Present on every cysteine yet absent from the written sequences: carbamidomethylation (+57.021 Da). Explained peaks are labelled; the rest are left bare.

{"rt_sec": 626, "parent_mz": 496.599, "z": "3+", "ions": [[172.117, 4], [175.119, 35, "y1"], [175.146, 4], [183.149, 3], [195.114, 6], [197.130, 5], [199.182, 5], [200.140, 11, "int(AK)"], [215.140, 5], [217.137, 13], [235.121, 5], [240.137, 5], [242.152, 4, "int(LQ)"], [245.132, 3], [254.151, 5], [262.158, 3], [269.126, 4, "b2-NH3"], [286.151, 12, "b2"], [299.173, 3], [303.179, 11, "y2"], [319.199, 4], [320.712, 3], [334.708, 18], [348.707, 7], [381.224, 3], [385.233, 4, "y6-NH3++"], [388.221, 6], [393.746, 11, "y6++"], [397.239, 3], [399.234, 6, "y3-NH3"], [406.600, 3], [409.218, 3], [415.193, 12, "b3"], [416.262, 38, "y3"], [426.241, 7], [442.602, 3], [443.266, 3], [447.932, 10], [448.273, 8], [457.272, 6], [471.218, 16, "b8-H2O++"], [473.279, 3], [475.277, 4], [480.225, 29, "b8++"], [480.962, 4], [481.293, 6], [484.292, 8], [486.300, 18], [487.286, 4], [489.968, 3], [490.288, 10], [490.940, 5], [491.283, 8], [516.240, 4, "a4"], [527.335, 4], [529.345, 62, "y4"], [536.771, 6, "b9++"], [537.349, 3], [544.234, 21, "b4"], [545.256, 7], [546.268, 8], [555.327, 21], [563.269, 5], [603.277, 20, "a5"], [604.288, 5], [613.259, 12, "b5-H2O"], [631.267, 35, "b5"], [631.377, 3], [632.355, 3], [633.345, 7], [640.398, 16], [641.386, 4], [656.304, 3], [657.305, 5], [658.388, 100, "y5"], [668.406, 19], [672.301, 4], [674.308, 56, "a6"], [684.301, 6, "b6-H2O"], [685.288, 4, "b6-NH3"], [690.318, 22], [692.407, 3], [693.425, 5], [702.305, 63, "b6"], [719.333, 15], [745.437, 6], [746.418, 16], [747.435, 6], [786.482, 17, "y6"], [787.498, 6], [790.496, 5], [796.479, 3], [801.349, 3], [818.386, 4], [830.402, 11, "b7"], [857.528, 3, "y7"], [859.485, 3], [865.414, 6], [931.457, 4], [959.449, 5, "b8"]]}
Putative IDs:
- REEESAKEILQR (very strong, 99%)
Theoretical neutral mass: 1486.7740 Da; Intensity explained: 58%; Precursor neutral mass: 1486.775 Da

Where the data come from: Species: Mustela nigripes. Sample conditions: material: semen (pooled by diet group); method: C18 nanoLC 60 min, Orbitrap Exploris 480, data-dependent acquisition. The sample was digested using trypsin.